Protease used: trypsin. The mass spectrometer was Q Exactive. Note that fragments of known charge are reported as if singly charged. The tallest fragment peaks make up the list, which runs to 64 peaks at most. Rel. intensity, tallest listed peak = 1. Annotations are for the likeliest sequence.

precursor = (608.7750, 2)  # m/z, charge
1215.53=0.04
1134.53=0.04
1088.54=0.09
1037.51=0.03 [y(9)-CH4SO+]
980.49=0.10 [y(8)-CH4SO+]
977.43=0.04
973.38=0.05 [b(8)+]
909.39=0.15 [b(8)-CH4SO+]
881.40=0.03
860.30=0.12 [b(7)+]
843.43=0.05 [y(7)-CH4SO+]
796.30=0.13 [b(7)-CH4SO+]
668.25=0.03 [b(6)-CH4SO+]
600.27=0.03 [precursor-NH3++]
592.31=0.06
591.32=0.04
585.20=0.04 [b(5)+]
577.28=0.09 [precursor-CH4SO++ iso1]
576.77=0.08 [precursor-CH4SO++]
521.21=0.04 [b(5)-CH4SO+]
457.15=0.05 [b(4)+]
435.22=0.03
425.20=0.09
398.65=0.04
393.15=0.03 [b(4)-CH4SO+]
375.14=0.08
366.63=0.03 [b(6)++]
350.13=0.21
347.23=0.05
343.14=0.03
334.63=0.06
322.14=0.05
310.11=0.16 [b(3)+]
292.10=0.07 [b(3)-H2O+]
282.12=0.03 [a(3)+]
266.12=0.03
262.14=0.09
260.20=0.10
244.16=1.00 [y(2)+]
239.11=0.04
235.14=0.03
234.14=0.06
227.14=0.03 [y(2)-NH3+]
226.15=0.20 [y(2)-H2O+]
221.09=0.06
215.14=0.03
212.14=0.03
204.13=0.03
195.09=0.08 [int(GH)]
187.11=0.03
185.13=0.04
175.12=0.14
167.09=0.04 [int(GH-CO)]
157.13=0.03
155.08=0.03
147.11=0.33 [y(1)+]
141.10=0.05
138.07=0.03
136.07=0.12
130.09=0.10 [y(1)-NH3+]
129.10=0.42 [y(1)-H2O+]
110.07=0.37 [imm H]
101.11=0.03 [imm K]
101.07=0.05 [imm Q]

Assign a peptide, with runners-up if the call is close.
DGHM(+15.99)QM(+15.99)QIPK [99%]

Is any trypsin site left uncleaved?
None were missed.

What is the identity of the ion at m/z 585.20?
m/z 585.20 corresponds to b(5)+, i.e. the first 5 residues (DGHMQ), charge 1+.

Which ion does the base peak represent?
The signal at m/z 244.16 is annotated y(2)+: the last 2 residues (PK), charge 1+.